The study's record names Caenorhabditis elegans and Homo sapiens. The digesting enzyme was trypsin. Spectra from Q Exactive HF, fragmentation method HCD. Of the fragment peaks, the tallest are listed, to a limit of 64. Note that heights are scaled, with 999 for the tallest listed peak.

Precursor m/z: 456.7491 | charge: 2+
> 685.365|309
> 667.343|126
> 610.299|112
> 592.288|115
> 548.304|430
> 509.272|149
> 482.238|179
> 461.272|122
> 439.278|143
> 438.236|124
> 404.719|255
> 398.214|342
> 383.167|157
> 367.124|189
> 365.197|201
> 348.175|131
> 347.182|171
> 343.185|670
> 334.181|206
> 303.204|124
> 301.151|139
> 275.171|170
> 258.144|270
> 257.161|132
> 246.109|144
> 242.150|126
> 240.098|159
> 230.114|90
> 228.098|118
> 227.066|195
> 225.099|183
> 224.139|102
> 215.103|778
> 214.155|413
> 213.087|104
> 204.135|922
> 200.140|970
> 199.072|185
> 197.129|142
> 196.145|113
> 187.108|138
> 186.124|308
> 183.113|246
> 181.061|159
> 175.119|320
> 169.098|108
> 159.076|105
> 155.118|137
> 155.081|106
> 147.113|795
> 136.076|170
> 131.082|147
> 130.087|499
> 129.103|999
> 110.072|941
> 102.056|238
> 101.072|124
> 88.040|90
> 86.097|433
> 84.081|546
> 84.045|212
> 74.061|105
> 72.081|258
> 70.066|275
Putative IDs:
* NLHSSAVGK (prob. 0.99)
Elemental formula: C38H65N13O13
Mass error: +1.3 ppm
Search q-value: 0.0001
Source protein: MICOS complex subunit MIC60-2 (immt-2, Q9XXN2)
Residues: 426-434
Species: Caenorhabditis elegans
Peak assignments: 147.113 (y1 +K) | 204.135 (y2 +G) | 303.204 (y3 +V) | 461.272 (y5 +SA) | 548.304 (y6 +S) | 685.365 (y7 +H) | 343.185 (y7^2) | 365.197 (b3 +NLH) | 610.299 (b6 +SSA) | 129.103 (y1-H2O) | 130.087 (y1-NH3) | 186.124 (y2-H2O) | 187.108 (y2-NH3) | 334.181 (y7-H2O^2) | 347.182 (b3-H2O) | 592.288 (b6-H2O) | 200.140 (a2) | 131.082 (internal SA-CO) | 159.076 (internal SA) | 225.099 (internal HS) | 228.098 (internal SSA-H2O) | 246.109 (internal SSA) | 258.144 (internal SAV) | 383.167 (internal HSSA) | 72.081 (imm(V)) | 84.081 (imm(K-NH3)) | 86.097 (imm(L/I)) | 110.072 (imm(H))